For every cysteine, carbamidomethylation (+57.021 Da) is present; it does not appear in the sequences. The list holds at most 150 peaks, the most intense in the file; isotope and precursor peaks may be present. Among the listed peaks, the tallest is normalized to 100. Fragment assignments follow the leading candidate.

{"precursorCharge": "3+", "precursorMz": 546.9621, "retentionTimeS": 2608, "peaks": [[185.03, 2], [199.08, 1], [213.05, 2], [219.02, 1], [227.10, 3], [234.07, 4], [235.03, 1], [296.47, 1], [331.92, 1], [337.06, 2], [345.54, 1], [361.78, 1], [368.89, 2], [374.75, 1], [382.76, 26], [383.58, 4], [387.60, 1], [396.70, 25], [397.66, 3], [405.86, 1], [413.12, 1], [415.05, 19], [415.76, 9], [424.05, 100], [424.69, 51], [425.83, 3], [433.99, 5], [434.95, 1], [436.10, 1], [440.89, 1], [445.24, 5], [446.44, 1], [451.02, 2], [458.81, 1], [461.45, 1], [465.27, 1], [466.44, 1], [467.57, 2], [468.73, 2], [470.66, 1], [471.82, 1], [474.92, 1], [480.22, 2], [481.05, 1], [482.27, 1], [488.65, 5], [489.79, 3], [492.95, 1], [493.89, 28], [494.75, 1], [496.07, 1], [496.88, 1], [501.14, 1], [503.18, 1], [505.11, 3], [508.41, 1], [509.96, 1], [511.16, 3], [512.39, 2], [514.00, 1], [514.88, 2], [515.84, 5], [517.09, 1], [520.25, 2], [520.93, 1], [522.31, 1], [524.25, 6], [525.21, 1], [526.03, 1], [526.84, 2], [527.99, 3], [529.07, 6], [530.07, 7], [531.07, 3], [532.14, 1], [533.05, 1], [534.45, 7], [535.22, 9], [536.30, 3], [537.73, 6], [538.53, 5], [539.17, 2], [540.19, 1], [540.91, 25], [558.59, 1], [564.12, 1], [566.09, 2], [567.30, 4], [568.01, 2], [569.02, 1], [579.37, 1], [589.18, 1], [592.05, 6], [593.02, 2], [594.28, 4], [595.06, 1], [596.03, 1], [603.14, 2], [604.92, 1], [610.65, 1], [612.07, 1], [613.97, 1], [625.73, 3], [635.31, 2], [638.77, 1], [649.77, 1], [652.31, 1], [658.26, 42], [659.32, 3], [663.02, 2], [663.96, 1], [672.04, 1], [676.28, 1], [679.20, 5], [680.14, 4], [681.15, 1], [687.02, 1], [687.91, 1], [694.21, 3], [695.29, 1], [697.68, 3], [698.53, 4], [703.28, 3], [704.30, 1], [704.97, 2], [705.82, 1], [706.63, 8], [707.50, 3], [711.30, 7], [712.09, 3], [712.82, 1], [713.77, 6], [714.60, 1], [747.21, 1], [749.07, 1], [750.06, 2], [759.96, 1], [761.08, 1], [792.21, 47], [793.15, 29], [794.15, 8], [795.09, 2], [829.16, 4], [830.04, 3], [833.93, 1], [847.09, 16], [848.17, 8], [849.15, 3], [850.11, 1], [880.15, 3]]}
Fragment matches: 227.10 (b2) | 234.07 (y2) | 396.70 (b7++) | 415.05 (y9-H2O++) | 424.05 (y9++) | 433.99 (y4) | 434.95 (y4 13C) | 505.11 (y5) | 540.91 (precursor-H2O+++) | 592.05 (y6) | 593.02 (y6 13C) | 663.02 (y7) | 663.96 (y7 13C) | 679.20 (b6) | 706.63 (y14++) | 792.21 (b7) | 793.15 (b7 13C) | 847.09 (y9) | 848.17 (y9 13C)
Top candidate: LLDSHLIPSASAAESK, confident
Monoisotopic mass: 1637.8625 Da
Error: +1.2 ppm

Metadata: The peptides result from digestion with trypsin. Ions fragmented via CID. Expect fragment mass errors of up to 0.5 m/z.